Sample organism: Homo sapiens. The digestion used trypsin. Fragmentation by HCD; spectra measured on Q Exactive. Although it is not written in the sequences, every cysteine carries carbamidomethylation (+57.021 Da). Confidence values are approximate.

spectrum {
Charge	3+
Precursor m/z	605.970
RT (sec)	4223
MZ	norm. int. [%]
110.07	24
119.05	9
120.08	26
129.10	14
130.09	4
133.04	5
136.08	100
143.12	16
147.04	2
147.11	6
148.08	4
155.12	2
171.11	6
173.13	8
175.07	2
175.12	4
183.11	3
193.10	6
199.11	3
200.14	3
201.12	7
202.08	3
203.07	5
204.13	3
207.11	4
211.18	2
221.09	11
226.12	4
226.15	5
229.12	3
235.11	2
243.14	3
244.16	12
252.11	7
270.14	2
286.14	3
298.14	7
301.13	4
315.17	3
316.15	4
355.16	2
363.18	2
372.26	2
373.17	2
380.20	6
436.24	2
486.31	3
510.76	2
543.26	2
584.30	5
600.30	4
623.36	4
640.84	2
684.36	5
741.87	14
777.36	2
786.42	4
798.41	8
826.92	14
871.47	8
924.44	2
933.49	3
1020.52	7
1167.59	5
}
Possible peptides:
1) YGIDSLFSFYHNKPK [99%]
Modified residues: none
Molecular formula: C87H122N20O23
Monoisotopic mass: 1814.8992 Da
Share of listed intensity explained: 84%
Cleavages seen: 14 of 14
Source protein: Actin-related protein 5 (ACTR5, Q9H9F9)
Residues: 163-177
Protein's organism: Homo sapiens
Cleavage: one end was not made by the enzyme
Order not shown by the fragments: none
Assigned peaks: 147.11 is y1 | 244.16 is y2 | 372.26 is y3 | 486.31 is y4 | 623.36 is y5 | 786.42 is y6 | 933.49 is y7 | 1020.52 is y8 | 510.76 is y8 2+ | 1167.59 is y9 | 584.30 is y9 2+ | 640.84 is y10 2+ | 684.36 is y11 2+ | 741.87 is y12 2+ | 798.41 is y13 2+ | 826.92 is y14 2+ | 221.09 is b2 | 129.10 is y1-H2O | 130.09 is y1-NH3 | 226.15 is y2-H2O | 193.10 is a2 | 600.30 is parent-NH3 3+ | 143.12 is internal-GI-CO | 171.11 is internal-GI | 173.13 is internal-SL-CO | 175.07 is internal-DS-CO | 183.11 is internal-SL-H2O | 201.12 is internal-SL | 203.07 is internal-DS | 207.11 is internal-FS-CO | 229.12 is internal-ID | 235.11 is internal-FS | 252.11 is internal-HN | 286.14 is internal-GID | 298.14 is internal-IDS-H2O | 301.13 is internal-YH | 316.15 is internal-IDS | 373.17 is internal-GIDS | 380.20 is internal-HNK | 543.26 is internal-YHNK | 110.07 is Imm-H | 120.08 is Imm-F | 136.08 is Imm-Y